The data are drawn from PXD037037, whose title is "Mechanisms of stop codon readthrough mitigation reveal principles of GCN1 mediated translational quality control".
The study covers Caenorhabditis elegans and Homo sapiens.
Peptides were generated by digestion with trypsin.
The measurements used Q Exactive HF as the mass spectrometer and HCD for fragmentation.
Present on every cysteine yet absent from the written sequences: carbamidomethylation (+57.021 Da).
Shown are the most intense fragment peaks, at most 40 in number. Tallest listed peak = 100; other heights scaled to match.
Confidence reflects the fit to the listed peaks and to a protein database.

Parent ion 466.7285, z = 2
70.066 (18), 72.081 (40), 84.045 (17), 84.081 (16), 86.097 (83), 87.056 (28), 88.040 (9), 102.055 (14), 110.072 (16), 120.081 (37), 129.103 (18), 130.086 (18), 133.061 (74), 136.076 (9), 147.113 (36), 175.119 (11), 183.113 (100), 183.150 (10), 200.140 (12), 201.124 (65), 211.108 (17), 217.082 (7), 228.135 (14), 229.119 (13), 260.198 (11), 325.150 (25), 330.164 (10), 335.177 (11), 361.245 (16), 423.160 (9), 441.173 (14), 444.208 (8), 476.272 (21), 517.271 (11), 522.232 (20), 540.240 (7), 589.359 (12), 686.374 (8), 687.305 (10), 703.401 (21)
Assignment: DTHSVFLN
Chance of being right: 98%
Mods: none | Monoisotopic mass: 931.4399 Da | Mass error: +2.7 ppm | Matched intensity: 42% | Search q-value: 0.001 | Source protein: Dolichyl-diphosphooligosaccharide--protein glycosyltransferase 48 kDa subunit (ostb-1, P45971) | Taxon: Caenorhabditis elegans
Fragment ions:
72.08 V immonium
86.10 L/I immonium
87.06 N immonium
88.04 a1
110.07 H immonium
120.08 F immonium
133.06 y1
217.08 b2
228.14 y2-H2O
229.12 y2-NH3
423.16 b4-H2O
441.17 b4
522.23 b5-H2O
540.24 b5
687.31 b6